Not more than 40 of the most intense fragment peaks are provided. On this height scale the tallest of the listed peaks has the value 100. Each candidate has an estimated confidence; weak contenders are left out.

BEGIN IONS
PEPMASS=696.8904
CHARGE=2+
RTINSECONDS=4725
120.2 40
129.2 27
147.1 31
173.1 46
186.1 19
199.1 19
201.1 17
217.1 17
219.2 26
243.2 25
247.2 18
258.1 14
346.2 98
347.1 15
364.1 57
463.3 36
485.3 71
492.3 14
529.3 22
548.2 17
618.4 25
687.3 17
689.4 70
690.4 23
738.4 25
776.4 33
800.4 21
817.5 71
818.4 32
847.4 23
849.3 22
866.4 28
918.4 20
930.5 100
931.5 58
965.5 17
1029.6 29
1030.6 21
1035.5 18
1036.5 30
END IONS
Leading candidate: DTFVLQASSLAIK (0.99)
Modified residues: none | Chemical formula: C63H105N15O20 | Theoretical neutral mass: 1391.7660 Da | Mass error: +0.2 ppm | Matched intensity: 62% | Cleavages seen: 7 of 12 | Species: Homo sapiens | Order not shown by the fragments: D1-T2, S8-I12
Fragment ions: 120.2 -> imm. F | 147.1 -> y1 | 199.1 -> b2-H2O | 217.1 -> b2 | 243.2 -> y2-NH3 | 346.2 -> b3-H2O | 364.1 -> b3 | 463.3 -> b4 | 548.2 -> a5 | 618.4 -> y6 | 687.3 -> b6-NH3 | 689.4 -> y7 | 690.4 -> y7 M+1 | 800.4 -> y8-NH3 | 817.5 -> y8 | 818.4 -> y8 M+1 | 930.5 -> y9 | 931.5 -> y9 M+1 | 1029.6 -> y10 | 1030.6 -> y10 M+1

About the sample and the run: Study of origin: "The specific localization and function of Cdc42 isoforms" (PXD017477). This one is from Homo sapiens. Sample details: strain: HEK; material: cell lysate; extract: GFP-Trap immunoprecipitation, on-bead trypsin/LysC digest; time: 2 days after transfection. The peptides come from proteins digested with trypsin. Recorded with HCD fragmentation (instrument: Orbitrap Fusion). Expect fragment mass errors of up to 0.5 m/z.